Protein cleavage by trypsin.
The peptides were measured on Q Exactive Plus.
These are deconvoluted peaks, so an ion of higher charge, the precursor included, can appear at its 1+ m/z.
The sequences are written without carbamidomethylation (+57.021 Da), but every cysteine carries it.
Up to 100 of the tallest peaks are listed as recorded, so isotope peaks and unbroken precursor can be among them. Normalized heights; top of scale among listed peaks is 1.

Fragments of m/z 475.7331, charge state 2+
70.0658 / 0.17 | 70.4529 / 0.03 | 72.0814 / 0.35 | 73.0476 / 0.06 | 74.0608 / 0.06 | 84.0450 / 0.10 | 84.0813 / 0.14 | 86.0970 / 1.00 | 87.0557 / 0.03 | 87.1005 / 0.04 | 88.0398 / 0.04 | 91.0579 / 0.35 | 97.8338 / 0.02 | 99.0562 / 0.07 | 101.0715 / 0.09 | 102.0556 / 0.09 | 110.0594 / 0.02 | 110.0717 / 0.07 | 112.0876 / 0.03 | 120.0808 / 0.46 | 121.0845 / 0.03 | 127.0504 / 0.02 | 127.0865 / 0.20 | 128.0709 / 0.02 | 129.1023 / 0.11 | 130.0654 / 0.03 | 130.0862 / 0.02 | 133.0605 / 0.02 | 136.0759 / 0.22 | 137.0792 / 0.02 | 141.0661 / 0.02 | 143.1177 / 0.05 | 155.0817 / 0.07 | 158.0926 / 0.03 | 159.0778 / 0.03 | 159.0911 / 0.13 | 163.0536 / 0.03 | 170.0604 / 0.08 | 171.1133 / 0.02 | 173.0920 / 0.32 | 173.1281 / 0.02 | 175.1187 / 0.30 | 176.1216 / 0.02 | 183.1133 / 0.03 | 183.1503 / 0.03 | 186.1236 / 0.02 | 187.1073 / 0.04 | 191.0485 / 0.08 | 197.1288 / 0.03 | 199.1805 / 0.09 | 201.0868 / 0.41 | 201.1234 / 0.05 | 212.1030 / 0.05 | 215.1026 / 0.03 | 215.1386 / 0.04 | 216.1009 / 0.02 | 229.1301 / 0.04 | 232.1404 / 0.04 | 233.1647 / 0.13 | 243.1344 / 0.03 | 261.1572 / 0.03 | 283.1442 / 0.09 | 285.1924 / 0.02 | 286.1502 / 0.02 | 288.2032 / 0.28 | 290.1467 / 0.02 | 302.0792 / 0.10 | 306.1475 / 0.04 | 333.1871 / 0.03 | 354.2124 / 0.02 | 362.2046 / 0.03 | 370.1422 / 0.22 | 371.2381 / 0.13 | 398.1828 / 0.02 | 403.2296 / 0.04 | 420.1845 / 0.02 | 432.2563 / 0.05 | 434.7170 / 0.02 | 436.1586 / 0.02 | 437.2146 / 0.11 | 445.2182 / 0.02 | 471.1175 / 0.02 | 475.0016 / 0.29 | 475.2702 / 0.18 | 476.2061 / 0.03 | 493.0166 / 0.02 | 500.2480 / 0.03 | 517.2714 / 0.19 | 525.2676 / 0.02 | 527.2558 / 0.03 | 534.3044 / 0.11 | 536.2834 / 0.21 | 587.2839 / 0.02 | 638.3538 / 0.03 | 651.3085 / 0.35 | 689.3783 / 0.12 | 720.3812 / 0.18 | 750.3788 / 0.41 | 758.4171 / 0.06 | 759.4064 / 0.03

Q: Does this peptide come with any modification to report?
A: Modifications to report: none.

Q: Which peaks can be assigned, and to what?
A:
175.1187,y1
290.1467,y2
437.2146,y3
536.2834,y4
651.3085,y5
750.3788,y6
201.0868,b2
158.0926,y1-NH3
420.1845,y3-NH3
173.0920,a2
72.0814,immonium V
84.0450,immonium E-H2O
88.0398,immonium D
102.0556,immonium E
112.0876,immonium R-NH3
120.0808,immonium F
121.0845,immonium F M+1
176.1216,y1 M+1

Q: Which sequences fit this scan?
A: AEVDVFDR
How sure: confident

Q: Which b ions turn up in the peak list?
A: b2.

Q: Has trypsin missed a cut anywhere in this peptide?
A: Missed cleavages: none.

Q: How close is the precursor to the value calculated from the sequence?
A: That is an error of +1.2 ppm, since the calculated m/z is 475.7325.

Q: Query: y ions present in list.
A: y1, y2, y3, y4, y5 and y6.